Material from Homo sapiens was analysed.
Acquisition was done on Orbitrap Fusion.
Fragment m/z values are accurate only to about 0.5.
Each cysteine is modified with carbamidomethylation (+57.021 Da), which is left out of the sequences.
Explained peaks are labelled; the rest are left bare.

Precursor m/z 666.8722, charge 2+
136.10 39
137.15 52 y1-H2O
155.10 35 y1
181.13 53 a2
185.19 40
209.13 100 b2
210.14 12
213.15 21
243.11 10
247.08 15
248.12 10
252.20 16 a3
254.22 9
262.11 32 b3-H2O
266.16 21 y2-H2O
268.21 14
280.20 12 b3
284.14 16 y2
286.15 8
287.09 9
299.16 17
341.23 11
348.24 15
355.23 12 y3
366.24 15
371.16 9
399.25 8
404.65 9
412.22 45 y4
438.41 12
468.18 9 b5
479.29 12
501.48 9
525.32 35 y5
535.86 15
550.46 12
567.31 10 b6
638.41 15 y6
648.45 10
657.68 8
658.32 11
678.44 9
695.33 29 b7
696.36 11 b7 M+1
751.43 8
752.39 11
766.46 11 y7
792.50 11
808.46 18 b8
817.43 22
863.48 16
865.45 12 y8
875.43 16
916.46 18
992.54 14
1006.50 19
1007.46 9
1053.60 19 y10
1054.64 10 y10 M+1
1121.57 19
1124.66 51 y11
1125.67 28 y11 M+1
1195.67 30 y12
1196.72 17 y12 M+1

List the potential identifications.
HAASTVQILGAEK[Label:13C(6)15N(2)]
How sure: 0.99
Other candidates: none found

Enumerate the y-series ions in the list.
y1, y2, y3, y4, y5, y6, y7, y8, y10, y11 and y12.

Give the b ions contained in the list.
b2, b3, b5, b6, b7 and b8.

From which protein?
Nucleolar protein 58 (NOP58, Q9Y2X3), residues 311 to 323.